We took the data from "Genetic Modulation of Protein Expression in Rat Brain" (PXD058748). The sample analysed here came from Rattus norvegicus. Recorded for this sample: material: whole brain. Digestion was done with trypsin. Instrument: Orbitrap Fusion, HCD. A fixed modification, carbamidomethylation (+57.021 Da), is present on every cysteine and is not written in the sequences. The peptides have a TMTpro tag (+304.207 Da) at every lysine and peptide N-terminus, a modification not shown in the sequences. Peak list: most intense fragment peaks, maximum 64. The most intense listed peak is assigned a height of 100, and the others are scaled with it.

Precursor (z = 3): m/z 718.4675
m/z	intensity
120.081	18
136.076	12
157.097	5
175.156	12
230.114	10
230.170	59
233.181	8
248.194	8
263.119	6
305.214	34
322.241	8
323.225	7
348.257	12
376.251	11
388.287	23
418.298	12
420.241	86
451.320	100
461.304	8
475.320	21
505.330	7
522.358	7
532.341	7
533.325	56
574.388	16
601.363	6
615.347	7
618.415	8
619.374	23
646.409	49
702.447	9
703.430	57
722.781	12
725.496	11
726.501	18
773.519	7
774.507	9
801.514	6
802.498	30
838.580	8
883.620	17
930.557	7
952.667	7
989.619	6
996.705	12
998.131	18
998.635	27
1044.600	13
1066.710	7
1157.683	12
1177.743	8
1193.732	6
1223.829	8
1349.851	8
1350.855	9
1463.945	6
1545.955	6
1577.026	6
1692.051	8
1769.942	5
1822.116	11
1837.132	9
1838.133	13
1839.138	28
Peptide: DLIGVQNLLKK
Match confidence: confident, 99%
Molecular formula: C80[13C]21H176N18[15N]6O25 | Monoisotopic mass: 2152.3765 Da | Cleavages seen: 10 of 10 | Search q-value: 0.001
Peak labels: 157.097 internal-GV; 305.214 whole tag; 420.241 b1; 451.320 y1; 505.330 a2; 533.325 b2; 618.415 a3; 646.409 b3; 703.430 b4; 773.519 internal-NLLK; 774.507 a5; 802.498 b5; 883.620 y2; 930.557 b6; 996.705 y3; 1044.600 b7; 1157.683 b8; 1223.829 y5